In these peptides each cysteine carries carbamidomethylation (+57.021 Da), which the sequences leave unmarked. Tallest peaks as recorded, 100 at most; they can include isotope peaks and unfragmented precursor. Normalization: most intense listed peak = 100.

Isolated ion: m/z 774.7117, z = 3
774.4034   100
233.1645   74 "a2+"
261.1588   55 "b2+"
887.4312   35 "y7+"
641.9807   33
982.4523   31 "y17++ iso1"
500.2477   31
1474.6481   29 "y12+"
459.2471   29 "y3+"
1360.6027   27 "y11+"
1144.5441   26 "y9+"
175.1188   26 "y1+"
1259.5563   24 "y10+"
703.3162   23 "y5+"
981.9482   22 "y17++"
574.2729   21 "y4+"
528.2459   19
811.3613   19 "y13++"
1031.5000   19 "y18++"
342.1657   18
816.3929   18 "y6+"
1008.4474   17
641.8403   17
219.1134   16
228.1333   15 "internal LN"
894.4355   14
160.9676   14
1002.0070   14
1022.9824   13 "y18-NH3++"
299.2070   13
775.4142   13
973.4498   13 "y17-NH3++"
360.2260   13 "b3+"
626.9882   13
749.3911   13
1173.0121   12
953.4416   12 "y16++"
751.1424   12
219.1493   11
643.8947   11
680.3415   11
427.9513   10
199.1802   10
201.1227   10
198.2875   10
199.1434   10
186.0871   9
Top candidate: LFVGGLNFNTDEQALEDHFR, 99%
Mass error: +2.4 ppm
Intensity explained: 54%
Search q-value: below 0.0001
Source protein: RNA-binding protein 3 (RBM3, A0A8I3PWB3)
Taxon: Canis lupus
Order not fixed by the main ion series: L1-F2, G5-N7, E12-Q13, H18-F19

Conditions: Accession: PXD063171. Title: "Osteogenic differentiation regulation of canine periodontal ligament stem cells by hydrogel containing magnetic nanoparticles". The sample is from Canis lupus lupus. Experimental condition: material: periodontal ligament stem cells. The peptides come from proteins digested with trypsin. Mass spectrometer used: Q Exactive.